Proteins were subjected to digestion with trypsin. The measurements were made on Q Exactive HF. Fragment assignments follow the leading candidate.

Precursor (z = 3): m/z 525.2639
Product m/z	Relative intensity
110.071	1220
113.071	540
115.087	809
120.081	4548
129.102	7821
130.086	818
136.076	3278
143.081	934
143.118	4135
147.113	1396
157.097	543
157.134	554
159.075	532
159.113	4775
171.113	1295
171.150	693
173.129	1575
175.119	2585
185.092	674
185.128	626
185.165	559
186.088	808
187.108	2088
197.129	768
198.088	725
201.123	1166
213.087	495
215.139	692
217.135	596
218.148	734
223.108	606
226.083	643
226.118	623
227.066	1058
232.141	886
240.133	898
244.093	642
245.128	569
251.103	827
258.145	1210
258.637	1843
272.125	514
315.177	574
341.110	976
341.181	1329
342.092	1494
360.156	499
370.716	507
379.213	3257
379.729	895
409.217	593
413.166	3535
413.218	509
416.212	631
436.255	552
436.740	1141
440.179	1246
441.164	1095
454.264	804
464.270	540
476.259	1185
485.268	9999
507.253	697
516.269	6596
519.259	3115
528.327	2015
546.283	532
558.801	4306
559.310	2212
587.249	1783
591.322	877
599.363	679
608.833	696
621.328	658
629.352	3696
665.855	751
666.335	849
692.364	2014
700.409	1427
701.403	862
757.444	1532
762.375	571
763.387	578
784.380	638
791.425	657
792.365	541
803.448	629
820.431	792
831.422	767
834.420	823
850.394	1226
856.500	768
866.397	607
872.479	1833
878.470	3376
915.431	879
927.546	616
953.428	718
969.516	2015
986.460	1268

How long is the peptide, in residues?
13 residues in total.

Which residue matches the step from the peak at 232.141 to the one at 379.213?
For a gap of 147.072, the match is phenylalanine (F), with residue mass 147.068.

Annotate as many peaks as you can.
  175.119 y1
  232.141 y2
  379.213 y3
  516.269 y4
  258.637 y4^2
  629.352 y5
  315.177 y5^2
  757.444 y6
  872.479 y7
  436.740 y7^2
  969.516 y8
  485.268 y8^2
  558.801 y9^2
  665.855 y11^2
  244.093 b2
  370.716 y6-NH3^2
  476.259 y8-H2O^2
  226.083 b2-H2O
  227.066 b2-NH3
  341.110 b3-H2O
  342.092 b3-NH3
  440.179 b4-H2O
  441.164 b4-NH3
  587.249 b5-H2O
  519.259 p-H2O^3
  185.092 internal PD-CO
  213.087 internal PD
  217.135 internal FP-CO
  245.128 internal FP
  341.181 internal PDK
  360.156 internal FPD
  454.264 internal PDKL
  591.322 internal PDKLH
  110.071 imm(H)
  120.081 imm(F)

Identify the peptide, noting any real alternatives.
QDDVFPDKLHFGR (prob. 0.99)

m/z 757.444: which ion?
m/z 757.444 is assigned as y6, that is, the last 6 residues (KLHFGR), charge 1+.

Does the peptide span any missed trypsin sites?
Cleavage was missed after K8, for a total of 1.

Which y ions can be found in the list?
y1, y2, y3, y4, y5, y6, y7, y8, y9 and y11.